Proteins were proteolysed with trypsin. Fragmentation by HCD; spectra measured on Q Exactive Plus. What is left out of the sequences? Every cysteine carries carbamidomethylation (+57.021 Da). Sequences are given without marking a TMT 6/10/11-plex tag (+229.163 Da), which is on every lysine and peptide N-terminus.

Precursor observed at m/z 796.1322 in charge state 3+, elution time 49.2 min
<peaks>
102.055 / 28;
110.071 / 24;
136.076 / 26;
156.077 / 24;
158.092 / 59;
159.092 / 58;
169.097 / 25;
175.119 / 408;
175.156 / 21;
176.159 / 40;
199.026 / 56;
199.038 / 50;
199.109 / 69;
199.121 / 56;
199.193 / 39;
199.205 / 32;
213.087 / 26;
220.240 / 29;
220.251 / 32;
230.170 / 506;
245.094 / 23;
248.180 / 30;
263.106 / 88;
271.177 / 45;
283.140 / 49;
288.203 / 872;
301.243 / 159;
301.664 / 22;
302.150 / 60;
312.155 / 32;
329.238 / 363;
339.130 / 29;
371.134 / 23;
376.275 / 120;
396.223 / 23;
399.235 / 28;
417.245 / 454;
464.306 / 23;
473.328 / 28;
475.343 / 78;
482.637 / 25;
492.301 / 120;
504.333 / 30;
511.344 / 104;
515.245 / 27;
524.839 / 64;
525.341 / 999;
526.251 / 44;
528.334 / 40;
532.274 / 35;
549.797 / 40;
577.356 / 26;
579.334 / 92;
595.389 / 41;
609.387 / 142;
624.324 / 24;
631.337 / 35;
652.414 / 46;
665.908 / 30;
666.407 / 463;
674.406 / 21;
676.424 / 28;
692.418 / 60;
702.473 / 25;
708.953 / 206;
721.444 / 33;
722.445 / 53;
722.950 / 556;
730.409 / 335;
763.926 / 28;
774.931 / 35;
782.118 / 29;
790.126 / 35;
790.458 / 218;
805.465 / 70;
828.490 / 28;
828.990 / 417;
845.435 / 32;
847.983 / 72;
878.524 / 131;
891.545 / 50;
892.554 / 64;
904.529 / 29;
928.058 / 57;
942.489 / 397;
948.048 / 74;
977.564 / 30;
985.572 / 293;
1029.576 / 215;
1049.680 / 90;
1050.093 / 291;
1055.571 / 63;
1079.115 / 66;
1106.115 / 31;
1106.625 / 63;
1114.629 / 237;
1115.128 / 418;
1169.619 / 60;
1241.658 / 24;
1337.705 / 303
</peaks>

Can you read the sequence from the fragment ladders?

The 3+ precursor ion, m/z 796.1322, has neutral mass 2385.375 Da.

Series: y; read from: C-terminus; start: water plus a proton (19.018):
y1 175.119: +156.101 = R
y2 288.203: +113.084 = L/I
y3 417.245: +129.042 = E
y4 532.274: +115.029 = D
y5 631.337: +99.063 = V
y6 730.409: +99.072 = V
y7 845.435: +115.026 = D
y8 942.489: +97.054 = P
y9 1055.571: +113.082 = L/I
y10 1169.619: +114.048 = N
y12 1337.705: +168.086 = a gap (could be A + P, in either order)
Beyond the last y ion, up to the whole peptide (MH+): 1048.68 = a gap, not read here

Reading the b ions from the N-terminus, with a proton (1.007) as the start:
b1 329.238: +328.231 = V with the terminal +229.16
b2 492.301: +163.063 = Y
b3 579.334: +87.033 = S
b4 692.418: +113.084 = L/I
b5 1049.680: +357.262 = K(+229.16)

Sequence with mass gaps: VYSLK[168.086]NLPDVVDELR. L stands for leucine or isoleucine, which have the same mass.

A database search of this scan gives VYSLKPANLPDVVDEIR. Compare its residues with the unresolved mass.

PA weighs 168.090, for the gap of 168.086.
Whole peptide: calculated 2385.367 Da, measured 2385.375.

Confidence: 99%
Annotated peaks: 102.055 -> immonium E, 136.076 -> immonium Y, 158.092 -> y1-17, 169.097 -> int. PA, 175.119 -> y1, 213.087 -> int. PD, 230.170 -> cleaved tag, 271.177 -> y2-17, 283.140 -> int. PAN, 288.203 -> y2, 301.243 -> a1, 312.155 -> int. PDV, 329.238 -> b1, 396.223 -> int. PANL, 399.235 -> y3-18, 417.245 -> y3, 464.306 -> a2, 492.301 -> b2, 515.245 -> y4-17, 525.341 -> b5^2, 526.251 -> int. PDVVD, 532.274 -> y4, 579.334 -> b3, 609.387 -> b7^2, 631.337 -> y5, 666.407 -> b8^2, 674.406 -> b4-18, 692.418 -> b4, 721.444 -> int. YSLK, 722.950 -> b9^2, 730.409 -> y6, 790.126 -> prec-18^3, 790.458 -> prec-17^3, 828.990 -> b11^2, 845.435 -> y7, 847.983 -> y13^2, 878.524 -> b12^2, 904.529 -> y14^2, 928.058 -> b13^2, 942.489 -> y8, 948.048 -> y15^2, 985.572 -> b14^2, 1029.576 -> y16^2, 1049.680 -> b5, 1050.093 -> b15^2, 1055.571 -> y9, 1106.625 -> b16^2, 1169.619 -> y10, 1337.705 -> y12